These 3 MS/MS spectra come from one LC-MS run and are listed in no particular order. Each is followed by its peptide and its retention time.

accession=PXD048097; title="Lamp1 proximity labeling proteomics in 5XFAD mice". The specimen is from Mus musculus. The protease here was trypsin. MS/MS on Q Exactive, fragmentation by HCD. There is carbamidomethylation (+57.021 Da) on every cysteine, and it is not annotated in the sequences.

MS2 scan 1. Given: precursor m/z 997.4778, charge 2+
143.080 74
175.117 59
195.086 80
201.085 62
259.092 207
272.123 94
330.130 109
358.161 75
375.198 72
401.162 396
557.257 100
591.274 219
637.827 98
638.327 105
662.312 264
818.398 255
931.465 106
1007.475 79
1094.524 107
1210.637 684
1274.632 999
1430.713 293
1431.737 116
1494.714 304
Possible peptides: {"AAEEVGYPVM(ox)IK(fo)ASEGGGGK": "90%"}
Interpreted peaks: 1274.632 y13; 1210.637 y13-64; 401.162 b4; 1494.714 y15; 662.312 y8; 818.398 y9; 591.274 y7; 259.092 int(EE); 330.130 int(AEE); 638.327 y13^2+ iso1; 557.257 b6; 637.827 y13^2+; 272.123 b3; 358.161 int(EEV); 143.080 b2; 375.198 y5; 201.085 int(AE)
tR = 87.8 min

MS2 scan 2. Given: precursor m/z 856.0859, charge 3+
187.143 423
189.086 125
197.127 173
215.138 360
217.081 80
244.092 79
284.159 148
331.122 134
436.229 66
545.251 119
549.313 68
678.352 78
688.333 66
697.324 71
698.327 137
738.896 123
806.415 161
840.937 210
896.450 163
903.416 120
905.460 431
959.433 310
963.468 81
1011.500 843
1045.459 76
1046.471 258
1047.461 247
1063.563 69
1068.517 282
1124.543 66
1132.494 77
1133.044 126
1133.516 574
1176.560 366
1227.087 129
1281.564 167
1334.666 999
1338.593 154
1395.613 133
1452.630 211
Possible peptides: {"ITSENPDEGFK(me)PSSGTVQELNFR": "90%"}
Interpreted peaks: 1334.666 y12; 1011.500 y18^2+; 905.460 y16^2+; 187.143 a2; 1176.560 y21^2+; 215.138 b2; 1068.517 y19^2+; 840.937 y15^2+; 197.127 b2-18; 896.450 y16-18^2+; 806.415 y6; 284.159 b3-18; 331.122 int(SEN); 1227.087 y22^2+; 1133.044 y20^2+; 189.086 int(TS); 738.896 y13^2+; 545.251 b5; 217.081 int(SE); 244.092 int(EN); 678.352 y5; 1063.563 y9; 549.313 y4; 688.333 int(PDEGFK(me)); 436.229 y3; 1124.543 y20-17^2+
tR = 103.3 min

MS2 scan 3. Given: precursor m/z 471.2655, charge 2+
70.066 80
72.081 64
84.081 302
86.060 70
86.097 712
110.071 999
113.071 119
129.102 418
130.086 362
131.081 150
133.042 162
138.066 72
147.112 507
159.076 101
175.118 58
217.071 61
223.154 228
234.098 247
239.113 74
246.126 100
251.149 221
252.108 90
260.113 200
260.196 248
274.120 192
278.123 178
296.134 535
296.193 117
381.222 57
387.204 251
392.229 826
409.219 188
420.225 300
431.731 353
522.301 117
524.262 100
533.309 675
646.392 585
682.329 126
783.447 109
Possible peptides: {"GTHILCIK": "99%"}
Interpreted peaks: 110.071 imm H; 392.229 y6^2+; 86.097 imm L/I; 533.309 y4; 646.392 y5; 296.134 b3; 147.112 y1; 129.102 y1-18; 130.086 y1-17; 84.081 imm K-17; 420.225 y3; 387.204 int(ILC); 260.196 y2; 223.154 int(HI-28); 251.149 int(HI); 274.120 int(LC); 409.219 b4; 278.123 b3-18; 133.042 imm C(cam); 131.081 a2; 682.329 b6; 522.301 b5; 783.447 y6; 159.076 b2; 524.262 int(HILC); 246.126 int(LC-28); 239.113 int(TH); 381.222 a4
tR = 62.8 min